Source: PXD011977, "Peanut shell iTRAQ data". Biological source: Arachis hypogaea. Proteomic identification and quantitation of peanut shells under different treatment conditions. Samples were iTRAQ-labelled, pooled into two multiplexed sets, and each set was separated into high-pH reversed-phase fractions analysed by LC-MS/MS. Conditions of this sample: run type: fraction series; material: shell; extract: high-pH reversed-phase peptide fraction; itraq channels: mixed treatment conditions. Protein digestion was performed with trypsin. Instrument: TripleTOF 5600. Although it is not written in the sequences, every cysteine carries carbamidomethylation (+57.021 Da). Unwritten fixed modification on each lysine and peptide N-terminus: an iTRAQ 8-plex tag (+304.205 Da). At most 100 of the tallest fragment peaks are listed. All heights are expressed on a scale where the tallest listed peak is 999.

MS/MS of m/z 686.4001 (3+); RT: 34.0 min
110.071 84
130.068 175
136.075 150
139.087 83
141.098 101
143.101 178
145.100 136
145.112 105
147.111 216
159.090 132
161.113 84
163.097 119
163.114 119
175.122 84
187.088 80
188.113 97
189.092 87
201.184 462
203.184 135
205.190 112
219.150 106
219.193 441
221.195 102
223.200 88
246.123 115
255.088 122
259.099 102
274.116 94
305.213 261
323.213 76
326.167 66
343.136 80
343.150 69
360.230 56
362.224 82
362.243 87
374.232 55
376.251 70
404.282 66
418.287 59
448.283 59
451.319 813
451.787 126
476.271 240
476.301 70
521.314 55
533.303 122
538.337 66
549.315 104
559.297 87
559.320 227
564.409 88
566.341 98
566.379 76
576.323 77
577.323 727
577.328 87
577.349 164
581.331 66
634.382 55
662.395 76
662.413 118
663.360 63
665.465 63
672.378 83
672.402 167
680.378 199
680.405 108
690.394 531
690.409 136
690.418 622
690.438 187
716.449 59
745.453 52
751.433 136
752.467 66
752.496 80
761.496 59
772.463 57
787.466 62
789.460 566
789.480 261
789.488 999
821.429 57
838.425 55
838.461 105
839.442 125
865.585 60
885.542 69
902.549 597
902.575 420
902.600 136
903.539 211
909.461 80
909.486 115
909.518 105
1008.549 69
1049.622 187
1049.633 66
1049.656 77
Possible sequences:
#1 GNTLVLFVASANDK | confident
Mods: only the fixed ones
Mass error: +0.3 ppm
Matched intensity: 31%
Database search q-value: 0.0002
Protein match: PsbP C-terminal domain-containing protein (Ahy_A10g047382, A0A445B2D4)
Residues: 225-238
Organism: Arachis hypogaea
Neutral mass: 2056.178 Da
Matched peaks:
451.32  y1
577.32  b3
902.55  b6
789.48  b5
305.21  cleaved tag
476.27  b2
559.32  b3-H2O
680.38  y3
672.40  b4-H2O
690.41  b4
751.43  y4
662.41  a4
909.49  y6
680.41  precursor-H2O(3+)
838.46  y5
549.32  y2-NH3
566.34  y2
1008.55  y7
885.54  b6-NH3
1049.63  b7
663.36  y3-NH3
448.28  a2
821.43  y5-NH3
772.46  b5-NH3